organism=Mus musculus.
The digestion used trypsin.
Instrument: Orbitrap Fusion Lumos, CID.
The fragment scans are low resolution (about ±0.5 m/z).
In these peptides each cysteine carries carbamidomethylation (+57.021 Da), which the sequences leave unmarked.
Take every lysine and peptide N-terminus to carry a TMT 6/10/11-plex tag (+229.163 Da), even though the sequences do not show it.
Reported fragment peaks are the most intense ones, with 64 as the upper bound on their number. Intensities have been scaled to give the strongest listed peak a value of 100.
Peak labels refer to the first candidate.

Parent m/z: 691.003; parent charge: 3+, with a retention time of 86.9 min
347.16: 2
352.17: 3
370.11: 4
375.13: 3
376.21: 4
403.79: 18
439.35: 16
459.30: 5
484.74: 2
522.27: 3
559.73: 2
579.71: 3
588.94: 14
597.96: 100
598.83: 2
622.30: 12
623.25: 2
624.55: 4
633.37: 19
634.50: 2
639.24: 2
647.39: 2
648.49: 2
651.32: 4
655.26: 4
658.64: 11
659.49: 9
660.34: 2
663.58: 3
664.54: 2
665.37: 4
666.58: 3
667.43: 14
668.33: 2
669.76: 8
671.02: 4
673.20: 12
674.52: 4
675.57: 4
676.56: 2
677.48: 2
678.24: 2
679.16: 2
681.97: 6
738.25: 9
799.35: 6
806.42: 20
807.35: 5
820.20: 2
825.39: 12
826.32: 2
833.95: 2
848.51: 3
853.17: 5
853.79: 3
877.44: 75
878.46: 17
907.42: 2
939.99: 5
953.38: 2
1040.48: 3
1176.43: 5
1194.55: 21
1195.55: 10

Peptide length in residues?
A total of 18 residues.

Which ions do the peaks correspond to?
375.13 [y3]; 522.27 [y4]; 651.32 [y5]; 738.25 [y6]; 825.39 [y7]; 953.38 [y8]; 1040.48 [y9]; 1194.55 [y11]; 597.96 [y11++]; 459.30 [b3]; 622.30 [b4]; 806.42 [b6]; 403.79 [b6++]; 877.44 [b7]; 439.35 [b7++]; 667.43 [b12++]; 588.94 [y11-H2O++]; 665.37 [a5]; 633.37 [y12++ or y5-H2O]; 623.25 [b4 M+1]; 826.32 [y7 M+1]; 878.46 [b7 M+1]; 1195.55 [y11 M+1]

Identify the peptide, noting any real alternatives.
* GGDYALAPGSQSSEM[Oxidation]SLR | very strong

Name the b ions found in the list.
b3, b4, b6, b7 and b12.

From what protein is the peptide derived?
H-2 class I histocompatibility antigen, D-B alpha chain (H2-D1, P01899), residues 341 to 358; the same sequence is also encoded elsewhere (other genes: 3).

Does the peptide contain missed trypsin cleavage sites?
No site was missed.